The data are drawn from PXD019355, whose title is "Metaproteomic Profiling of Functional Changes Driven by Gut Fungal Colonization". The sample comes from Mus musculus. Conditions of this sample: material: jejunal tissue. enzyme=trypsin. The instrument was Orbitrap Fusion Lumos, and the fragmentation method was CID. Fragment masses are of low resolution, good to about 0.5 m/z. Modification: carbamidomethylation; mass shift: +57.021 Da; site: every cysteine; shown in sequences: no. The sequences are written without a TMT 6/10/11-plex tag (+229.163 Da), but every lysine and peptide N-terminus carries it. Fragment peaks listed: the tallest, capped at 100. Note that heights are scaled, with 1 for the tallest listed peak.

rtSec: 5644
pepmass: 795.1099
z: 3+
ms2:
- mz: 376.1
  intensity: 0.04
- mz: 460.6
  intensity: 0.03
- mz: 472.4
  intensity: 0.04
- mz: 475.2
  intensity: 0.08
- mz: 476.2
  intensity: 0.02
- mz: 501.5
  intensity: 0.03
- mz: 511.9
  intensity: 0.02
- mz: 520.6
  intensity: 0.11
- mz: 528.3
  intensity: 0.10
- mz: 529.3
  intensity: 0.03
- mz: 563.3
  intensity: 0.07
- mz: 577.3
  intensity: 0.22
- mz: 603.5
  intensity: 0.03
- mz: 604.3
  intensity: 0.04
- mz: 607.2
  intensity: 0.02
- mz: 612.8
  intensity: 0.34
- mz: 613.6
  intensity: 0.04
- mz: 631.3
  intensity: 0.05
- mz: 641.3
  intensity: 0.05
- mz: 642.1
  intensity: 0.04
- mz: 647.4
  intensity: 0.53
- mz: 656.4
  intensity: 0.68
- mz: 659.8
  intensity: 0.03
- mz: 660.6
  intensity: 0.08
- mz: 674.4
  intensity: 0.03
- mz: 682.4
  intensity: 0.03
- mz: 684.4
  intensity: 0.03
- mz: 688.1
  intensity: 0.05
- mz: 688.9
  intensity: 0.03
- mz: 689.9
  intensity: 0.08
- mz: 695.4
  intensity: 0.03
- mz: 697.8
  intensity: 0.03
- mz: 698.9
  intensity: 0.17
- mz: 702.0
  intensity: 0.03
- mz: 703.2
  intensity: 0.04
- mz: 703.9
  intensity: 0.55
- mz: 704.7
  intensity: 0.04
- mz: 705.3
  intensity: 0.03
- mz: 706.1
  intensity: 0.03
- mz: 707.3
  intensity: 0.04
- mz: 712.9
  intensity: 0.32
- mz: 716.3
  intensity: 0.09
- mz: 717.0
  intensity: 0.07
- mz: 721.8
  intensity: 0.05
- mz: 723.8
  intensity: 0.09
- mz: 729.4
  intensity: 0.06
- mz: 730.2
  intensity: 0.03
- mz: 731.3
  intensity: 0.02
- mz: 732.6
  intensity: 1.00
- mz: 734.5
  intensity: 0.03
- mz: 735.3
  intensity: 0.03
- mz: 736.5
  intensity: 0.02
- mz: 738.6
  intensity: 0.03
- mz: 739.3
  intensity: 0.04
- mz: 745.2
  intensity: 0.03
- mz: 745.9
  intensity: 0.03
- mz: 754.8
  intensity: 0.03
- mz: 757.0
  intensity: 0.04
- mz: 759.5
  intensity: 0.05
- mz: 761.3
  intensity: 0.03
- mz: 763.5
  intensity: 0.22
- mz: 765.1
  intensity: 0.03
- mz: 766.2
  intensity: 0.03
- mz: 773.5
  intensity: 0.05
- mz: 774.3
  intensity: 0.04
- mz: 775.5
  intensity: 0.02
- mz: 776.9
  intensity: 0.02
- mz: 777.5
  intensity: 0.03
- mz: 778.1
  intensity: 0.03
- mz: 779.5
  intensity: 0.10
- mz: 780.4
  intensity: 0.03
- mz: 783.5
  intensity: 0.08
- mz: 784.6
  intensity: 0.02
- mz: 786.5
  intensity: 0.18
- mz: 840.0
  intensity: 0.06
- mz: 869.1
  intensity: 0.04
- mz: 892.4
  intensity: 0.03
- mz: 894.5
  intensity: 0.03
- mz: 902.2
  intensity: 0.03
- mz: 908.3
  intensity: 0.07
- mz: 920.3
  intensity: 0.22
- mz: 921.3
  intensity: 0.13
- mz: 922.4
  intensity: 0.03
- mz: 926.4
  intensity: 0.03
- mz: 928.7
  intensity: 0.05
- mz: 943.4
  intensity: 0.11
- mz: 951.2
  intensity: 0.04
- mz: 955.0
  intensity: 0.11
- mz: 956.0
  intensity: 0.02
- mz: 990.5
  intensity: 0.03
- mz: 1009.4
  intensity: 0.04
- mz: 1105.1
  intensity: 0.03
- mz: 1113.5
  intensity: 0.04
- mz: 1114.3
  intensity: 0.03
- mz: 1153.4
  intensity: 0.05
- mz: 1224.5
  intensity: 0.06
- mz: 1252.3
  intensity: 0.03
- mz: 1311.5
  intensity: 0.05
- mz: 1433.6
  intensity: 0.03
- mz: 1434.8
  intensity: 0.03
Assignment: NLAPGTHPPFLTFNGDVK
Est. probability: 0.99
Mods: only the fixed ones
Mass error: -1.0 ppm
Intensity explained: 31%
Protein match: Chloride intracellular channel protein 5 (Clic5, Q8BXK9)
Location: 65-82
Species: Mus musculus
Precursor neutral mass: 2382.308 Da
Annotation: y1 at 376.1; y2 at 475.2; y2 isotope at 476.2; b3 at 528.3; b3 isotope at 529.3; y4 at 647.4; b5 at 682.4; y11-H2O 2+ or y11-NH3 2+ at 723.8; y11 2+ at 732.6; y5 at 761.3; b6 at 783.5; b6 isotope at 784.6; b7 at 920.3; b7 isotope at 921.3; b16 2+ or y16-H2O 2+ at 955.0; y7 at 1009.4